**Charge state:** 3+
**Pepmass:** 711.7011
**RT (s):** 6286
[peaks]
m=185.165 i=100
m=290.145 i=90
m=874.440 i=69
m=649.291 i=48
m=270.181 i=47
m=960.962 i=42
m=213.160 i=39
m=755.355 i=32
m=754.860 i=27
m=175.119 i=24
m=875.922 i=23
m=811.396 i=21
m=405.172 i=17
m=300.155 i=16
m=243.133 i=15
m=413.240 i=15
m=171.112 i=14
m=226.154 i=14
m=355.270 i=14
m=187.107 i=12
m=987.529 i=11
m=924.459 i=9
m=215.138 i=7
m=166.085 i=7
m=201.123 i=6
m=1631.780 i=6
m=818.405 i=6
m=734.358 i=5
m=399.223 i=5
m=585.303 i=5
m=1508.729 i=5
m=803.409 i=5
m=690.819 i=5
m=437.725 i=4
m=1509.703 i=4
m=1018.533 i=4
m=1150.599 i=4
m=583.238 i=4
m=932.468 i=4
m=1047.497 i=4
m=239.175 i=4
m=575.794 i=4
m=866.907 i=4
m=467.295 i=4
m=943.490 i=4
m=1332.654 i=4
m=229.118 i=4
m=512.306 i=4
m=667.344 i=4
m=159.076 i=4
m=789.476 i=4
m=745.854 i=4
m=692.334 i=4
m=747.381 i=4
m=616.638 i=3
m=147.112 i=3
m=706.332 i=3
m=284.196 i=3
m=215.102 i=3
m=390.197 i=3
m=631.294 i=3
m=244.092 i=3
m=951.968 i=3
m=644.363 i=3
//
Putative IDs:
- VLGLELGADDYLPKPFN[+0.9840]DR (confidence 99%)
Modifications: deamidation on N17 | Monoisotopic mass: 2132.0790 Da | Backbone bonds with an ion: 13 of 18 | Measured neutral mass: 2132.081 Da
Fragment annotation: 175.12 is y1+ | 290.15 is y2+ | 405.17 is y3+ | 649.29 is y5+ | 874.44 is y7+ | 437.73 is y7++ | 987.53 is y8+ | 1150.60 is y9+ | 575.79 is y9++ | 690.82 is y11++ | 1508.73 is y13+ | 754.86 is y13++ | 811.40 is y14++ | 875.92 is y15++ | 932.47 is y16++ | 960.96 is y17++ | 213.16 is b2+ | 270.18 is b3+ | 512.31 is b5+ | 631.29 is y5-H2O+ | 745.85 is y13-H2O++ | 866.91 is y15-H2O++ | 951.97 is y17-H2O++ | 185.17 is a2+ | 171.11 is internal-LG | 215.14 is internal-LE-CO | 226.15 is internal-PK | 243.13 is internal-LE | 244.09 is internal-GAD | 284.20 is internal-LGL | 300.16 is internal-GLE | 413.24 is internal-LGLE | 585.30 is internal-PKPFN[+0.9840] | 755.36 is y13++ isotope

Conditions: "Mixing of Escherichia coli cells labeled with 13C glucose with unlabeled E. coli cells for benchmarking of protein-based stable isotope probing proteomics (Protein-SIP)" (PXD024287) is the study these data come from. Species: Escherichia coli. Proteolysis was carried out with trypsin. Data were collected with HCD fragmentation on Q Exactive Plus.